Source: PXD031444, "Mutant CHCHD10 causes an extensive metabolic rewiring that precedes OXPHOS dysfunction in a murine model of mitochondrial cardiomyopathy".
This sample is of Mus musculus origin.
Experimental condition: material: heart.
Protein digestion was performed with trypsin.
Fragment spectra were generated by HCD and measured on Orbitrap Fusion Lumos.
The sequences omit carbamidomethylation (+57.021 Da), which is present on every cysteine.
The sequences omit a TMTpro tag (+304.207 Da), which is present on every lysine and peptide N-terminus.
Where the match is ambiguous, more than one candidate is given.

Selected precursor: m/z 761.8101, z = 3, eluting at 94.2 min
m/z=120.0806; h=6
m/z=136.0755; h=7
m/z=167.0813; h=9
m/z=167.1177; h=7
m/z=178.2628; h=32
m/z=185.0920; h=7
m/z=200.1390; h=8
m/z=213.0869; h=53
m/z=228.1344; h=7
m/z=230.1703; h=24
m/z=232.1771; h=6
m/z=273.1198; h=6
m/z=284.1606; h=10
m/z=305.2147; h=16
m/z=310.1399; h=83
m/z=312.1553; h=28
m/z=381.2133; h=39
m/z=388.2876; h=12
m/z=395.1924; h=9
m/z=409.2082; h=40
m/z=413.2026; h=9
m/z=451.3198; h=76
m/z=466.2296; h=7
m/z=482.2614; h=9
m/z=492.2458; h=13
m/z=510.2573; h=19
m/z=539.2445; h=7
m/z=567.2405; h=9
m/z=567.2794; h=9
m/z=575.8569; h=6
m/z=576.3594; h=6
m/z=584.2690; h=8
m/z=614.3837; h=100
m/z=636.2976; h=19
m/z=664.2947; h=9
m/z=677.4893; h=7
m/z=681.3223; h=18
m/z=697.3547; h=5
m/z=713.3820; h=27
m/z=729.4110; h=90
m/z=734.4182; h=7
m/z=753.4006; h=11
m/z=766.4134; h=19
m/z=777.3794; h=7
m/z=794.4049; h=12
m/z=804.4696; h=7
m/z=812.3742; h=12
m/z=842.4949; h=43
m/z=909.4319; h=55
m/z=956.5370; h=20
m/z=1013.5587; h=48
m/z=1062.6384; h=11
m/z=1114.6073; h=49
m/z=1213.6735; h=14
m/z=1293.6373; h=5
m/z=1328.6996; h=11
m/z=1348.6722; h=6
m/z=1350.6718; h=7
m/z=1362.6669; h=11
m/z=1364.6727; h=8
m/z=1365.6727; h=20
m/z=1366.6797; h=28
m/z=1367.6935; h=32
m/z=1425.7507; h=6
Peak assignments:
ion	m/z
intact tag	305.2147
y1	451.3198
b5^2	575.8569
b5^2 13C	576.3594
y3	677.4893
b4-17	1062.6384
Proposed peptide: DINKAILDDLLK - strong
Elemental formula: C85[13C]21H182N18[15N]6O29; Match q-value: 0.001; Source protein: Long-chain-fatty-acid--CoA ligase 1 (Acsl1, P41216); Protein positions: 630-641; Order not fixed by the main ion series: D1-A5, I6-D9